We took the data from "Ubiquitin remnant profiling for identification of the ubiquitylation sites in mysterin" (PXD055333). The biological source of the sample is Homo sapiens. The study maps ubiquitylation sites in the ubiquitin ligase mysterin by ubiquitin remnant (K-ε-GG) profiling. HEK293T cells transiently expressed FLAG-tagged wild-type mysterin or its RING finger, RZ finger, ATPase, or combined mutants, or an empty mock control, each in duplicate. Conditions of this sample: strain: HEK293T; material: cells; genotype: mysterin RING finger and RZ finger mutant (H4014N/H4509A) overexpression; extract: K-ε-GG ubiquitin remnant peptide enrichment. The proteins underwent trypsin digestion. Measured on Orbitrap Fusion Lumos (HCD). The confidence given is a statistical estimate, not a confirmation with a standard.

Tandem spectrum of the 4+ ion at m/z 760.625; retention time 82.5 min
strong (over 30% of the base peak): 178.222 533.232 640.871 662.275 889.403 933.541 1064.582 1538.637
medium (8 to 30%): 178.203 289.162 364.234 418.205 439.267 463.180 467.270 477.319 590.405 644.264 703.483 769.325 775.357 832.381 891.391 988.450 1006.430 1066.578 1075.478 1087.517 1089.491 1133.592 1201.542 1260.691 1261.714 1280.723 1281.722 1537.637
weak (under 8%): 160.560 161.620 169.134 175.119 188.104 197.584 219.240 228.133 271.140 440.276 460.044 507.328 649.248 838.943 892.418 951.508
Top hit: LLHLLLDDMPVK(gg)PYSDGEGGIEDENR (99%)
Molecular formula: C131H207N35O46S
Monoisotopic mass: 3038.4655 Da
Organism: Homo sapiens
Order not fixed by the main ion series: L1-H3, P10-V11, P13-E18
Identified fragments:
175.119  y1
228.133  internal GGI
289.162  y2
364.234  b3
418.205  y3
439.267  internal PVK(gg)
463.180  internal PYSD
467.270  b8(2+)
477.319  b4
533.232  y4
590.405  b5
644.264  y5-H2O
649.248  internal PYSDGE
662.275  y5
703.483  b6
769.325  y14(2+)
775.357  y6
832.381  y7
889.403  y8
933.541  b8
988.450  y17(2+)
1064.582  b9
1260.691  b11
1537.637  y14
1538.637  y14+i